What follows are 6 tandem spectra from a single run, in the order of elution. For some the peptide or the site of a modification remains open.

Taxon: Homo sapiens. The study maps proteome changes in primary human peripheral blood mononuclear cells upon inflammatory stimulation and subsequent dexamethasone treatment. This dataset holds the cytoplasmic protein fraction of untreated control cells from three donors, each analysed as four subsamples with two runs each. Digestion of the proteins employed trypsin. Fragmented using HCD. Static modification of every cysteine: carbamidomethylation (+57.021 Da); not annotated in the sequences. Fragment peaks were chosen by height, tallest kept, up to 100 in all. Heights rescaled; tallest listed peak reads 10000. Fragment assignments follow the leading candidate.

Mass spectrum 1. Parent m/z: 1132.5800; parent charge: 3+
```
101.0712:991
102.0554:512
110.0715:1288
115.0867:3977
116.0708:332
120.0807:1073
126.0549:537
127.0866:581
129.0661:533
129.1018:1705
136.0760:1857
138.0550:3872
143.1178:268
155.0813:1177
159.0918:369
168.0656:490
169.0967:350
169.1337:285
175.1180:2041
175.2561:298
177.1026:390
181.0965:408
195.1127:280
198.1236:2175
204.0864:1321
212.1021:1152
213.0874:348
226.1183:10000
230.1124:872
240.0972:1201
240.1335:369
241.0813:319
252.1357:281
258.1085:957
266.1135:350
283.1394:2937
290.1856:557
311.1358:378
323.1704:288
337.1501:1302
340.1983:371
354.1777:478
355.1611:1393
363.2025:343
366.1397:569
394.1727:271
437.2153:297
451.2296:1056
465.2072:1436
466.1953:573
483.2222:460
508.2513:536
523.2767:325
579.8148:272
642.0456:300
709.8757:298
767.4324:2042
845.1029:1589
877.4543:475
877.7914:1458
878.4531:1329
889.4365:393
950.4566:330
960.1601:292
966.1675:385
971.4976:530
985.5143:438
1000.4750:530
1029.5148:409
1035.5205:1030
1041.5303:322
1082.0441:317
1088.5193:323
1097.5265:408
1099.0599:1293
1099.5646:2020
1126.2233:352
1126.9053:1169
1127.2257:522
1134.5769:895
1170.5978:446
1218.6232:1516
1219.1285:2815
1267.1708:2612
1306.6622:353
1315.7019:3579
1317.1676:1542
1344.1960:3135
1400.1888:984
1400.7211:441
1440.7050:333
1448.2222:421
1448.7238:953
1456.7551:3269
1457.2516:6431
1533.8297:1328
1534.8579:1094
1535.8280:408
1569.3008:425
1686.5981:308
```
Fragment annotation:
ion	m/z
y1	175.1180
y12^2	523.2767
y13^2	579.8148
y16	1533.8297
y16^2	767.4324
y20^2	985.5143
y23^2	1099.0599
y24^2	1134.5769
y26^2	1218.6232
y27^2	1267.1708
y28^2	1315.7019
y29^2	1344.1960
y31^2	1456.7551
y33^2	1569.3008
b2	258.1085
b3	355.1611
b4	483.2222
y11-NH3	971.4976
y28-H2O^2	1306.6622
y31-NH3^2	1448.2222
b2-H2O	240.0972
b2-NH3	241.0813
b3-H2O	337.1501
b4-H2O	465.2072
b4-NH3	466.1953
a1	101.0712
a2	230.1124
p-H2O^3	1126.2233
int(PAA)	240.1335
int(GPP)	252.1357
int(PQG)	283.1394
int(PQP)	323.1704
int(QPQ)	354.1777
int(PPPA)	363.2025
int(PQPQ)	451.2296
int(PQPQG)	508.2513
E immonium	102.0554
Y immonium	136.0760
y23^2 13C	1099.5646
y26^2 13C	1219.1285
y31-NH3^2 13C	1448.7238
y31^2 13C	1457.2516
Hits: {"QEPQPQGPPPAAGAVASYDYLVIGGGSGGLASARR as its M+1 isotope": "very likely"}
Theoretical neutral mass: 3393.7066 Da; Explained intensity: 51%; Measured neutral mass: 3394.718 Da (M+1 peak); Order not fixed by the main ion series: Q1-E2, P5-Q6, P10-A11, G13-V15, A16-D19, Y20-V22, G24-R34

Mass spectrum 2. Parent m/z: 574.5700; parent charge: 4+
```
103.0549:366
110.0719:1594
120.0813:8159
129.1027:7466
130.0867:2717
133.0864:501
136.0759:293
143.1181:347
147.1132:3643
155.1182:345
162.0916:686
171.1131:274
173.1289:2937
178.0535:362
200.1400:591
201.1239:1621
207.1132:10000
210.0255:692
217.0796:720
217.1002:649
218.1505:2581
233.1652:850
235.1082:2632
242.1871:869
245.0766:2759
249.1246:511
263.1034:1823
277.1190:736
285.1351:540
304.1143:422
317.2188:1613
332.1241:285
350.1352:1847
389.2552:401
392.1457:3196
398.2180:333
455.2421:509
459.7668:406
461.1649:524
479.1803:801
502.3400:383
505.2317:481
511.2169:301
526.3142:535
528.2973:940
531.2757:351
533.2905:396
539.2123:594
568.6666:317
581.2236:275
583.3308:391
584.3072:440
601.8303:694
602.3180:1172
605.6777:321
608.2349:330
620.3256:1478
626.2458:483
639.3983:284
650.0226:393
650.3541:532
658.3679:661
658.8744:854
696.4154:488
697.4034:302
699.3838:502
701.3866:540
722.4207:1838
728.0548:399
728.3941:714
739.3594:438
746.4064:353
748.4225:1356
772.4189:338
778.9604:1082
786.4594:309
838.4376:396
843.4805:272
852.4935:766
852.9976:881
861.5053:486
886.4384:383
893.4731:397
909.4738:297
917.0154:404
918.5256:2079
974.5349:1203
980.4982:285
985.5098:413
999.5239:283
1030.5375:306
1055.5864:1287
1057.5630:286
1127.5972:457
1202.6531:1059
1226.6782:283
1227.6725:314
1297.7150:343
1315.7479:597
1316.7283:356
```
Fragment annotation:
ion	m/z
y1	147.1132
y2	218.1505
y3	317.2188
y5	533.2905
y6	620.3256
y7	748.4225
y8	861.5053
y9	918.5256
y9^2	459.7668
y10	1055.5864
y10^2	528.2973
y11	1202.6531
y11^2	601.8303
y12	1315.7479
y12^2	658.3679
y13^2	722.4207
y14^2	778.9604
y15^2	852.4935
y15^3	568.6666
y16^2	917.0154
y17^2	974.5349
y17^3	650.0226
y19^3	728.0548
b2	201.1239
y1-H2O	129.1027
y1-NH3	130.0867
y2-H2O	200.1400
y6-H2O	602.3180
y12-H2O	1297.7150
b18-H2O^2	1030.5375
a2	173.1289
int(GL-CO)	143.1181
int(GL)	171.1131
int(SF-CO)	207.1132
int(SF)	235.1082
int(IK)	242.1871
int(DE)	245.0766
int(EF-CO)	249.1246
int(FD)	263.1034
int(EF)	277.1190
int(FH)	285.1351
int(STD)	304.1143
int(SFD-H2O)	332.1241
int(SFD)	350.1352
int(FIK)	389.2552
int(FDE)	392.1457
int(IFH)	398.2180
int(IFHG)	455.2421
int(SFDE)	479.1803
int(FIKI)	502.3400
int(DEFI)	505.2317
int(KIFH)	526.3142
int(FDEF)	539.2123
H immonium	110.0719
F immonium	120.0813
y17^3 13C	650.3541
y12^2 13C	658.8744
y19^3 13C	728.3941
y15^2 13C	852.9976
Hits: {"ISFDEFIKIFHGLKSTDVAK": "very likely"}
Theoretical neutral mass: 2294.2311 Da; Mass error: +8.6 ppm; Explained intensity: 84%; Measured neutral mass: 2294.251 Da; Order not fixed by the main ion series: T16-D17

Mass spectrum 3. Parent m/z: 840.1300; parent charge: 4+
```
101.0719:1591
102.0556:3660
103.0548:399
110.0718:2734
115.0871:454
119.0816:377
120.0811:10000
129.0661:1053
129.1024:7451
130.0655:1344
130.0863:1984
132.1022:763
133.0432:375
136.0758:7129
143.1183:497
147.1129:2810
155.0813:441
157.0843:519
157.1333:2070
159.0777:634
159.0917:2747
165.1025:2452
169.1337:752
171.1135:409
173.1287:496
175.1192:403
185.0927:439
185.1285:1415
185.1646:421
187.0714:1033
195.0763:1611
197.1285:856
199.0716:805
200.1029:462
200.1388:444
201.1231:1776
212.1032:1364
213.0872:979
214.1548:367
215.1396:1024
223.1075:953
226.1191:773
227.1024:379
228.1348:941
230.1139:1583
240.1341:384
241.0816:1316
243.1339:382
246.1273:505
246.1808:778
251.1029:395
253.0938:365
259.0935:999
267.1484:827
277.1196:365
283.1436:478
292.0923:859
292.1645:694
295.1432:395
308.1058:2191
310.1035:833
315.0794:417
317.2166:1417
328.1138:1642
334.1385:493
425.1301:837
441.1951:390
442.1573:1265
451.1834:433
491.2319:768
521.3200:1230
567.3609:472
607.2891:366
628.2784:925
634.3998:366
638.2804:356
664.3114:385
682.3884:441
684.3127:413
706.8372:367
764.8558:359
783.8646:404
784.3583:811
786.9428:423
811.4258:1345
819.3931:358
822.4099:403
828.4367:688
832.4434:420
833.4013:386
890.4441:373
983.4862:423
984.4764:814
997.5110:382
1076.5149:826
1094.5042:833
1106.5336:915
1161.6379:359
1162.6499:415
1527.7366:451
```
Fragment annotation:
ion	m/z
y1	147.1129
y2	246.1808
y3	317.2166
y5	567.3609
y6	682.3884
y6^3	228.1348
y7	811.4258
y8	997.5110
y11^2	664.3114
y13	1527.7366
y16^2	983.4862
y18^2	1076.5149
b2	212.1032
b4	442.1573
y1-H2O	129.1024
y1-NH3	130.0863
b2-NH3	195.0763
b3-NH3	310.1035
b4-NH3	425.1301
b6-H2O	638.2804
int(PDD)	328.1138
int(GEF)	334.1385
int(PDDI)	441.1951
E immonium	102.0556
H immonium	110.0718
F immonium	120.0811
Y immonium	136.0758
W immonium	159.0917
Hits: {"NPDDITQ[Deamidated]EEYGEFYKSLTNDWEDHLAVK": "toss-up", "NPDDITQEEYGEFYKSLTNDWEDHLAVK as its M+1 isotope": "toss-up"}
Measured neutral mass: 3356.491 Da

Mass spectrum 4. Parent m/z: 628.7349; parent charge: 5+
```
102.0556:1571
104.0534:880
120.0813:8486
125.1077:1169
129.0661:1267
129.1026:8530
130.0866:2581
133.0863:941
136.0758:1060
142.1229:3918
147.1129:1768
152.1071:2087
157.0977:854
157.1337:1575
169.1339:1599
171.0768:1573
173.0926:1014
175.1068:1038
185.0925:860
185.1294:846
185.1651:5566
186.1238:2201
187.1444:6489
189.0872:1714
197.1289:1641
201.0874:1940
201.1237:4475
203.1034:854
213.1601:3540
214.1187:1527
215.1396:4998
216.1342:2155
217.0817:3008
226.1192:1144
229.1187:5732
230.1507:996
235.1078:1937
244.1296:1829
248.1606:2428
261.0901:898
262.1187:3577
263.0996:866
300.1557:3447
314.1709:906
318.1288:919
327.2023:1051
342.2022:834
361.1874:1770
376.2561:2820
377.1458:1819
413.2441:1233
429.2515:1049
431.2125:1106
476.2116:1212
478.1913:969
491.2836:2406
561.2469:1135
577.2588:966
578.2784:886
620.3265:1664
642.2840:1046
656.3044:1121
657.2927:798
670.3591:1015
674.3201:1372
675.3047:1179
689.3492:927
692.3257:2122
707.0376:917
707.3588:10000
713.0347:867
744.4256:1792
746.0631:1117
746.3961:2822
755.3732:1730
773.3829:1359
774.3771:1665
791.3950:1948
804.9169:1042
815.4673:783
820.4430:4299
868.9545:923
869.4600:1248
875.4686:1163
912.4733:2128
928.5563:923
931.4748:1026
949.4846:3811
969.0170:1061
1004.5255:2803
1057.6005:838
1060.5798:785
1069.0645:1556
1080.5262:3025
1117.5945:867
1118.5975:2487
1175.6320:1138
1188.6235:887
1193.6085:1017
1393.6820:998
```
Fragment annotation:
ion	m/z
y1	147.1129
y2	248.1606
y3	376.2561
y4	491.2836
y5	620.3265
y6	707.3588
y7	820.4430
y8	949.4846
y9	1080.5262
y10	1193.6085
y12	1393.6820
y14^2	804.9169
y15^2	868.9545
y16^2	912.4733
y17^2	969.0170
y19^2	1069.0645
y19^3	713.0347
y20^2	1118.5975
y20^3	746.0631
b2	215.1396
b4	431.2125
b5	578.2784
b6	692.3257
b7	791.3950
y1-H2O	129.1026
y1-NH3	130.0866
y2-H2O	230.1507
y6-H2O	689.3492
y8-H2O	931.4748
b2-H2O	197.1289
b6-H2O	674.3201
b6-NH3	675.3047
b7-H2O	773.3829
a2	187.1444
int(AL-CO)	157.1337
int(EA-CO)	173.0926
int(TT-CO)	175.1068
int(TT-H2O)	185.0925
int(AL)	185.1294
int(VI-CO)	185.1651
int(NV-CO)	186.1238
int(TD-CO)	189.0872
int(EA)	201.0874
int(LS)	201.1237
int(TT)	203.1034
int(VI)	213.1601
int(NV)	214.1187
int(SK)	216.1342
int(TD)	217.0817
int(VE)	229.1187
int(DK)	244.1296
int(ME)	261.0901
int(FN)	262.1187
int(VEA)	300.1557
int(EAL)	314.1709
int(TTD)	318.1288
int(NVI)	327.2023
int(IVE)	342.2022
int(FNV)	361.1874
int(DFN)	377.1458
int(DFNV)	476.2116
int(TDFN)	478.1913
E immonium	102.0556
M immonium	104.0534
F immonium	120.0813
y20^3 13C	746.3961
y15^2 13C	869.4600
Hits: {"LTTDFNVIVEALSKSKAELMEISEDKTK": "near certain"}
Theoretical neutral mass: 3138.6370 Da; Mass error: +0.4 ppm; Explained intensity: 78%; Measured neutral mass: 3138.638 Da; Order not fixed by the main ion series: L1-T2, T3-D4, E10-A11, S15-K16, A17-E18

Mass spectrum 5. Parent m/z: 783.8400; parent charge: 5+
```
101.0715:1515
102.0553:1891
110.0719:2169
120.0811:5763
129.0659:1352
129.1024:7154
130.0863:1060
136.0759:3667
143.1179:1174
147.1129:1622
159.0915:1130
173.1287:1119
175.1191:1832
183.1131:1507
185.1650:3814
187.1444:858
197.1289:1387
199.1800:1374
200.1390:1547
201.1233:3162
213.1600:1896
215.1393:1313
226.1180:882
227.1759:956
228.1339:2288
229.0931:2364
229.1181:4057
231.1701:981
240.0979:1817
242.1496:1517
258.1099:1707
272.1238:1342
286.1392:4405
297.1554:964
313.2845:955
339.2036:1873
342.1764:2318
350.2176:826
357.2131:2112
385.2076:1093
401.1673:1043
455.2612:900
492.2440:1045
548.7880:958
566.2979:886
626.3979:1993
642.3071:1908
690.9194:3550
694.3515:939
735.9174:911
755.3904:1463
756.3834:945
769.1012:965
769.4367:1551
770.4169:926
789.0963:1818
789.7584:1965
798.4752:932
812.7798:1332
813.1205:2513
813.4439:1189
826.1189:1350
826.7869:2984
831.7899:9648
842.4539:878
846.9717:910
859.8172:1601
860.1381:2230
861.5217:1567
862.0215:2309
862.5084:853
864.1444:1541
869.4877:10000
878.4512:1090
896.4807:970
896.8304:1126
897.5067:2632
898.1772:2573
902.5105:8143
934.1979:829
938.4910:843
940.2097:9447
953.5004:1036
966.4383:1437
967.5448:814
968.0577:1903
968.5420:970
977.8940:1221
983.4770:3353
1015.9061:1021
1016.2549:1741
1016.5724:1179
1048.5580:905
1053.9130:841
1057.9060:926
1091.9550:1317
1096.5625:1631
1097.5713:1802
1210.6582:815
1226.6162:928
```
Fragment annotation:
ion	m/z
y1	147.1129
y7	798.4752
y11^2	626.3979
y12^2	690.9194
y15^2	861.5217
y17^2	967.5448
y20^3	769.1012
y21^3	812.7798
y22^3	831.7899
y23^3	869.4877
y24^3	902.5105
y25^3	940.2097
y26^3	977.8940
y27^3	1015.9061
y28^3	1053.9130
b2	229.1181
b3	286.1392
b4	385.2076
b6	642.3071
b7	755.3904
b9	983.4770
b10	1096.5625
y1-H2O	129.1024
y1-NH3	130.0863
y3-H2O	357.2131
b9-NH3	966.4383
a2	201.1233
int(DGV)	272.1238
int(LNN)	342.1764
int(DGVE)	401.1673
int(LNNI)	455.2612
Q immonium	101.0715
E immonium	102.0553
y20^3 13C	769.4367
y21^3 13C	813.1205
y15^2 13C	862.0215
b10 13C	1097.5713
Hits: {"IDGVEQLNNILVIGMTNRPDLIDEALLRPGRLEVK as its M+1 isotope": "very likely"}
Theoretical neutral mass: 3913.1459 Da; Explained intensity: 52%; Measured neutral mass: 3914.164 Da (M+1 peak); Order not fixed by the main ion series: I1-D2, E5-Q6, T16-R18, P19-D20, L21-D23, A25-R28, P29-V34

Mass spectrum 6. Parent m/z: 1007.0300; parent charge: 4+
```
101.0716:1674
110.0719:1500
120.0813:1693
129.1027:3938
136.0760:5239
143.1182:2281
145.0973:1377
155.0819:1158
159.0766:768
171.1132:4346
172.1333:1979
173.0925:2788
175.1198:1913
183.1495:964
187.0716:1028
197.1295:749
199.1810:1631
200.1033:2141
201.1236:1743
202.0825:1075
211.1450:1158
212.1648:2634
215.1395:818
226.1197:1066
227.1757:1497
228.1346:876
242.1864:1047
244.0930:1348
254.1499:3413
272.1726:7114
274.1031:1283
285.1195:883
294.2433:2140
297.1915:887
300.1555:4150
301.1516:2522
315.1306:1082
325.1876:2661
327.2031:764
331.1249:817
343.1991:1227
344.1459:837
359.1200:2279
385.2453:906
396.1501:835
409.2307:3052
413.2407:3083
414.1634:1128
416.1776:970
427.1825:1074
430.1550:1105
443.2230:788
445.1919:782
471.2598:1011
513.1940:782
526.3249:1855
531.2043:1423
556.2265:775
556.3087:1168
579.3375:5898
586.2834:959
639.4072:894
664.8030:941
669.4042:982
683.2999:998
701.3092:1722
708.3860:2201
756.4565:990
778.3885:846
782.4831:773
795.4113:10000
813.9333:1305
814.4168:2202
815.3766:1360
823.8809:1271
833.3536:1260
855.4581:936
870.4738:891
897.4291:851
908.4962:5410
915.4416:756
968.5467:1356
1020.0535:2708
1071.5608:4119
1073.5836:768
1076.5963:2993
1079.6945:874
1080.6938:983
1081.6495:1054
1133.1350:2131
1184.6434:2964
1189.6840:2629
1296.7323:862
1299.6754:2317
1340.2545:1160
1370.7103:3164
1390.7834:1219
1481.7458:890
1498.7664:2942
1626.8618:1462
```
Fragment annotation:
ion	m/z
y1	175.1198
y2	272.1726
y3	409.2307
y5	579.3375
y6	708.3860
y7	795.4113
y8	908.4962
y9	1071.5608
y10	1184.6434
y11	1299.6754
y12	1370.7103
y13	1498.7664
y14	1626.8618
y14^2	813.9333
y15^2	870.4738
y18^2	1020.0535
y19^2	1076.5963
y20^2	1133.1350
y21^2	1189.6840
b2	171.1132
b4	343.1991
b5	471.2598
b6	586.2834
b7	701.3092
b9	915.4416
y7-NH3	778.3885
y13-NH3	1481.7458
b3-H2O	254.1499
b4-H2O	325.1876
b7-H2O	683.2999
b9-H2O	897.4291
a2	143.1182
int(AT-CO)	145.0973
int(AT-H2O)	155.0819
int(TG)	159.0766
int(AT)	173.0925
int(GE)	187.0716
int(IT-H2O)	197.1295
int(LI-CO)	199.1810
int(AQ)	200.1033
int(IS)	201.1236
int(SN)	202.0825
int(IT)	215.1395
int(LI)	227.1757
int(LK)	242.1864
int(QD)	244.0930
int(TGD)	274.1031
int(IGE)	300.1555
int(TAQ)	301.1516
int(AQD)	315.1306
int(NVL)	327.2031
int(TGDG)	331.1249
int(DDI)	344.1459
int(QDD)	359.1200
int(IIGE)	413.2407
int(TAQD)	416.1776
int(AQDD)	430.1550
int(KQAD)	443.2230
int(DDIT)	445.1919
Q immonium	101.0716
H immonium	110.0719
Y immonium	136.0760
Hits: {"VATAQDDITGDGTTSNVLIIGELLKQADLYISEGLHPR as its M+1 isotope": "very likely"}
Theoretical neutral mass: 4023.0801 Da; Explained intensity: 74%; Measured neutral mass: 4024.091 Da (M+1 peak); Order not fixed by the main ion series: V1-A2, T3-A4, I8-T9, G10-V17, G21-L23, G34-L35